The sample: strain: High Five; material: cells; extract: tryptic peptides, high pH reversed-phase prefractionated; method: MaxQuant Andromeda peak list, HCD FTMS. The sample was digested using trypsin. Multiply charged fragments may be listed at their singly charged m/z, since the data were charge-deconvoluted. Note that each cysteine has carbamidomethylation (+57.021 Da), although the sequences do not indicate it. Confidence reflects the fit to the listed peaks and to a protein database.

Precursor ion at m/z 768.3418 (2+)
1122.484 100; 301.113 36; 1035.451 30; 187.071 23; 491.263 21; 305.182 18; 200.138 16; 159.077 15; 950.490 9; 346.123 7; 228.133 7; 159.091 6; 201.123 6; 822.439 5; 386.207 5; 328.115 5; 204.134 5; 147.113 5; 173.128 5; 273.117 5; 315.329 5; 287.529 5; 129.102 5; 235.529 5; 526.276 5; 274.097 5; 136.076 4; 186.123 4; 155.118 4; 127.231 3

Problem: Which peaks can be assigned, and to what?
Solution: 129.102 -> y(1)-H2O, 147.113 -> y(1), 159.077 -> a(2), 159.091 -> imm(W), 173.128 -> internal-IS-CO, 186.123 -> y(2)-H2O, 187.071 -> b(2), 200.138 -> internal-NI-CO, 201.123 -> internal-IS, 204.134 -> y(2), 228.133 -> internal-NI, 273.117 -> a(3), 301.113 -> b(3), 305.182 -> y(3), 491.263 -> y(4), 1035.451 -> y(9), 1122.484 -> y(10)

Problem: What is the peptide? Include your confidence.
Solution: DANISGDEGWWTGK
Reliability: 0.99
Alternatives: nothing close

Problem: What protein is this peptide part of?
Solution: mitogen-activated protein kinase kinase kinase (LOC118267386, A0A9R0D1X4, Spodoptera frugiperda), residues 52 to 65 (shared; other genes: 1).